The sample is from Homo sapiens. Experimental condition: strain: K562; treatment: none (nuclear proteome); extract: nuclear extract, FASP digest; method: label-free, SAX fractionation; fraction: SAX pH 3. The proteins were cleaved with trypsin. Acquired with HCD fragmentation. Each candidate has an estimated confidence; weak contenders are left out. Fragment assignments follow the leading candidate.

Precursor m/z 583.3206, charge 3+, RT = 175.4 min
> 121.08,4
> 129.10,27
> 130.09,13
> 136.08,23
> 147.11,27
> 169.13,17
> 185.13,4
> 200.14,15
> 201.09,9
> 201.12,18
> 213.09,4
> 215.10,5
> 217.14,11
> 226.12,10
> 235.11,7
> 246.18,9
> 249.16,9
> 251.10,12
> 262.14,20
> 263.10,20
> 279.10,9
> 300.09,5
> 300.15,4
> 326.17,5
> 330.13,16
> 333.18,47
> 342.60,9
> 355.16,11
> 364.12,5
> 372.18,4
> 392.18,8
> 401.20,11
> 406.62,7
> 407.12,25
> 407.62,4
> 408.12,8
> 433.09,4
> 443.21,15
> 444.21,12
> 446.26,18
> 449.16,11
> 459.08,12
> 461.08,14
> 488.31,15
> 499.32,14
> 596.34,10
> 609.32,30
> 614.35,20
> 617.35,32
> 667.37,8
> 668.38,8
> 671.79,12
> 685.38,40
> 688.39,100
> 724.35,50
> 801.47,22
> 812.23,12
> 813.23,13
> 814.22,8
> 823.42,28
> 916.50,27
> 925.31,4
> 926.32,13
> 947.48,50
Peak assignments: 129.10 y1-H2O, 130.09 y1-NH3, 147.11 y1, 246.18 y2, 300.15 int. LN[Deamidated]A, 330.13 int. AEE, 372.18 int. EEL, 443.21 int. IAEE, 449.16 int. N[Deamidated]AFD, 488.31 y4, 499.32 b5, 596.34 b6-H2O, 614.35 b6, 617.35 y5, 667.37 b7-H2O, 685.38 b7, 688.39 y6, 801.47 y7, 916.50 y8, 947.48 b9
Peptide: KLSGLN[Deamidated]AFDIAEELVK (high, 99%)
Calculated monoisotopic mass: 1746.9404 Da; From protein: Methyl-CpG-binding domain protein 3 (MBD3, O95983); Position in protein: 142-157; Species: Homo sapiens; Neutral mass: 1746.940 Da; Order not shown by the fragments: K1-L5, E13-L14